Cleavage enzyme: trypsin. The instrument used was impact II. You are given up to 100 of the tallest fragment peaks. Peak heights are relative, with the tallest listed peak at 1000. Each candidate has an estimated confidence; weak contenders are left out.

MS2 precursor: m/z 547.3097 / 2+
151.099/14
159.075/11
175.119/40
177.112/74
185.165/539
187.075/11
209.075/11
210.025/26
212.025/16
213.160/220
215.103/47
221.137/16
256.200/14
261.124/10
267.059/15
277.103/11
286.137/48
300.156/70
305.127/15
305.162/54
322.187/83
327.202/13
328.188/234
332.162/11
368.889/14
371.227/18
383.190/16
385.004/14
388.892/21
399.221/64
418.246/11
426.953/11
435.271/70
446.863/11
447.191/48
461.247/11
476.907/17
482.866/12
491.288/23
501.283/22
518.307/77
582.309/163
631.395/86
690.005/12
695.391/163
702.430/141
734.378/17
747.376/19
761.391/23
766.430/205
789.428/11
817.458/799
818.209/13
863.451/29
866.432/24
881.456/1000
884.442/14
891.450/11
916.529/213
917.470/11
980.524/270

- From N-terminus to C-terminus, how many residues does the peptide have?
  Its length is 9 residues.

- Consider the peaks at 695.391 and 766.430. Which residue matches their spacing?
  A difference of 71.039 is observed; it matches alanine (A), residue mass 71.037.

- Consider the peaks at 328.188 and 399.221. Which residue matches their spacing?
  A difference of 71.033 is observed; it matches alanine (A), residue mass 71.037.

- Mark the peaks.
  175.12 = y1, 322.19 = y2, 435.27 = y3, 582.31 = y4, 695.39 = y5, 766.43 = y6, 881.46 = y7, 980.52 = y8, 213.16 = b2, 328.19 = b3, 399.22 = b4, 305.16 = y2-NH3, 418.25 = y3-NH3, 518.31 = y4-CH4SO, 631.40 = y5-CH4SO, 702.43 = y6-CH4SO, 817.46 = y7-CH4SO, 863.45 = y7-H2O, 916.53 = y8-CH4SO, 185.17 = a2, 371.23 = a4, 215.10 = internal VD, 261.12 = internal LM(ox), 300.16 = internal DAL, 332.16 = internal ALM(ox), 447.19 = internal DALM(ox)

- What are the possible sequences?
  IVDALM(ox)IFR, probability 0.99

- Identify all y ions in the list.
  y1, y2, y3, y4, y5, y6, y7 and y8.